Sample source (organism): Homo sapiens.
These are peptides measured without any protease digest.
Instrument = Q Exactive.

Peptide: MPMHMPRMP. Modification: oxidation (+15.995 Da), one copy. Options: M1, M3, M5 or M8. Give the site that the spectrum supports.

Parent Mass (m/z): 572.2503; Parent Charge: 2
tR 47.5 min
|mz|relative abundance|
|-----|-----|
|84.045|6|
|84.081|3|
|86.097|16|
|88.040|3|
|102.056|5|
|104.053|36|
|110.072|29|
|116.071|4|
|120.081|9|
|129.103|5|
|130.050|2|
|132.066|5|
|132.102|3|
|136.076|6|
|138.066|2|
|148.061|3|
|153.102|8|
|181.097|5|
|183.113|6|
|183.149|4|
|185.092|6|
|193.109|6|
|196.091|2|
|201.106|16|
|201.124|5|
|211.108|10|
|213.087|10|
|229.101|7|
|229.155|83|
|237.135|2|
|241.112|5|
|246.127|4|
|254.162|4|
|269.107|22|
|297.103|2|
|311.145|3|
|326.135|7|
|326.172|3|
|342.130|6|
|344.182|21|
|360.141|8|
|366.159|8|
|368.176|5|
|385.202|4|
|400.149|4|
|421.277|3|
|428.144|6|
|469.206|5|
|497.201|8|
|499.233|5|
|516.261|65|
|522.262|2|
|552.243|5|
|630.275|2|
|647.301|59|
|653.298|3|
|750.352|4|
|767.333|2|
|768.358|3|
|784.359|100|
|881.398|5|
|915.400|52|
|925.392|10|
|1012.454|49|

The modified residue is M8: MPMHMPRM[Oxidation]P. Fits M8, not M5: y4 at 516.261 and b7 at 881.398. Checked against y4 at 516.261, y5 at 647.301 and y6 at 784.359: M8 fits, no fit for M3. A modification at M8 accounts for y4 at 516.261, y5 at 647.301 and y6 at 784.359, whereas one at M1 does not.

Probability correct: 99%
Fragment assignments: M immonium (104.053), H immonium (110.072), y1 (116.071), a2 (201.106), b2 (229.101), int(MH-CO) (241.112), int(PR) (254.162), int(MH) (269.107), b3-H2O (342.130), b3 (360.141), int(PMH) (366.159), int(MPR) (385.202), int(MHM) (400.149), a4 (469.206), b4 (497.201), y4-NH3 (499.233), y4 (516.261), int(HMPR) (522.262), y5-NH3 (630.275), y5 (647.301), int(PMHMPR) (750.352), y6-NH3 (767.333), y6 (784.359), b7 (881.398), y7 (915.400), y8 (1012.454)